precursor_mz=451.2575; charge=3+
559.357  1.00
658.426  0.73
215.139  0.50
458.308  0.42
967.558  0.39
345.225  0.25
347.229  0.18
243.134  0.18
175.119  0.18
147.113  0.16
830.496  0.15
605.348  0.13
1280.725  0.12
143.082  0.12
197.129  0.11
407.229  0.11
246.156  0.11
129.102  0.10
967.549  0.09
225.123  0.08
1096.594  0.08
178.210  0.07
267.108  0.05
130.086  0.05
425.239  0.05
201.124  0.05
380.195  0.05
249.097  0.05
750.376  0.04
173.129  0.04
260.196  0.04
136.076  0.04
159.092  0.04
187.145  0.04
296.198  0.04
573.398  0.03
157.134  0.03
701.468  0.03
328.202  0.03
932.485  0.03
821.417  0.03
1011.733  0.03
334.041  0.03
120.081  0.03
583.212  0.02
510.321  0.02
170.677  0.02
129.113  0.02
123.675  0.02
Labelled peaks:
129.102: y1-H2O
130.086: y1-NH3
143.082: b2
147.113: y1
260.196: y2
347.229: y3
380.195: internal IEH
573.398: y5
605.348: y10++
830.496: y7
967.558: y8
1096.594: y9
1280.725: y11
Sequence: AAIEHEQLISLK - 0.99
Mods: none; Formula: C60H102N16O19; Calculated mass: 1350.7507 Da; Cleavages seen: 9 of 11; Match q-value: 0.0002; Neutral mass: 1350.751 Da; Residues the ladder does not order: E6-Q7

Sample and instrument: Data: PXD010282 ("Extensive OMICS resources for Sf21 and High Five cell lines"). Organisms in this study: Spodoptera frugiperda and Trichoplusia ni. Sample details: strain: High Five; material: cells; extract: tryptic peptides, high pH reversed-phase prefractionated; method: MaxQuant Andromeda peak list, HCD FTMS. The protease used was trypsin. Charge deconvolution was applied to those fragments whose charge was readable.